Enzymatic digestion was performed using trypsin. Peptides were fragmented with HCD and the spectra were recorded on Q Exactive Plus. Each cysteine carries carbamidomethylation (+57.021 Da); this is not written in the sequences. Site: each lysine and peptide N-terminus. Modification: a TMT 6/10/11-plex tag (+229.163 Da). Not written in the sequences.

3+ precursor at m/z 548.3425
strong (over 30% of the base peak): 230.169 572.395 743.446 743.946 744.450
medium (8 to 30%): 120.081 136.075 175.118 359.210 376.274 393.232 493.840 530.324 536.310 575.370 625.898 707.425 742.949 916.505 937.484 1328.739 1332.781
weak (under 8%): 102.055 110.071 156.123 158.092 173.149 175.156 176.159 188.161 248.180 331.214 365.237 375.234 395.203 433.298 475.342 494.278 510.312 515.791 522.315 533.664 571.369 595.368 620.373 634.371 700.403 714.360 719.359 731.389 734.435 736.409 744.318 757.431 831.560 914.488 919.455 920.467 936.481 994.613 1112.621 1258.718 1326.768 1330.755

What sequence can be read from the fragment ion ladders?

The neutral mass calculated from the precursor m/z 548.3425 and charge 3+ is 1642.006 Da.

y-ion ladder, read starting at the C-terminus, from H2O plus a proton (19.018):
y1 376.274: +357.256 = K(+229.16)
y2 475.342: +99.068 = V
y3 572.395: +97.053 = P
From the final y ion to the whole peptide (MH+): 1070.62 = unidentified residues

b ions read from the N-terminal end; the starting point is a proton (1.007):
b1 393.232: +392.225 = Y with the terminal +229.16
b2 494.278: +101.046 = T
b4 714.360: +220.082 = a gap consistent with G + Y

Between the cleavages of b 714.360 and y 572.395, by the precursor mass: 357.27 = K(+229.16)

From these steps alone: YT(220.082 Da)KPVK.

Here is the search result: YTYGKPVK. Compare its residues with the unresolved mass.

220.082 Da is YG, whose residues add up to 220.085.
Calculated mass 1642.006 Da; observed 1642.006 Da.

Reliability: 0.99
Fragment annotation:
- Y immonium, 136.08
- whole tag, 230.17
- a1, 365.24
- y1, 376.27
- b1, 393.23
- y2, 475.34
- y5²⁺, 493.84
- b2, 494.28
- b5²⁺, 536.31
- y3, 572.40
- y6²⁺, 575.37
- y7²⁺, 625.90
- b7²⁺, 634.37
- b4, 714.36